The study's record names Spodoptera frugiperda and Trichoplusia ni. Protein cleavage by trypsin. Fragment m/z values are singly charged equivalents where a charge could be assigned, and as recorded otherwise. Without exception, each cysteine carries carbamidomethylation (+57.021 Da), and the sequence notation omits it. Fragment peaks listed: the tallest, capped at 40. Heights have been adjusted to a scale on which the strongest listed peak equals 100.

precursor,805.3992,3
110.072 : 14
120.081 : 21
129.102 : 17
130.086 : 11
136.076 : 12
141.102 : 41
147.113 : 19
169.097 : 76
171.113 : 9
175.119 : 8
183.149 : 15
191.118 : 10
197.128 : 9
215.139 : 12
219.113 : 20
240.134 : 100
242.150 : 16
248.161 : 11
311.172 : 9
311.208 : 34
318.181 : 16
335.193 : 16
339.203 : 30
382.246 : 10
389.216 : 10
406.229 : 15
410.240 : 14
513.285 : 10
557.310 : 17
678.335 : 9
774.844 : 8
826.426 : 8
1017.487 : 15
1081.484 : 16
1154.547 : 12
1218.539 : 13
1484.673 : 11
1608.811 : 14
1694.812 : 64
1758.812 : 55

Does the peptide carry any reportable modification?
Yes, the peptide bears oxidation on M17.

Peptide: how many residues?
23 amino acid residues.

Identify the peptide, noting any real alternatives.
* PAAVAFVPISGWHGDNM(ox)LEASTK (secure, 99%)

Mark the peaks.
110.072  imm H
120.081  imm F
129.102  y1-H2O
130.086  y1-NH3
141.102  a2
147.113  y1
169.097  b2
171.113  int(AV)
191.118  int(AF-CO)
197.128  int(VP)
219.113  int(AF)
240.134  b3
242.150  int(AAV)
248.161  y2
311.208  a4
318.181  int(VAF)
335.193  y3
339.203  b4
382.246  a5
389.216  int(AVAF)
406.229  y4
410.240  b5
557.310  b6
678.335  int(PISGWH)
774.844  y14++
1017.487  y10-CH4SO
1081.484  y10
1154.547  y11-CH4SO
1218.539  y11
1484.673  y14-CH4SO
1694.812  y16-CH4SO
1758.812  y16

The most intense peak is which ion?
Ion b3 is the peak at m/z 240.134: the first 3 residues (PAA), charge 1+.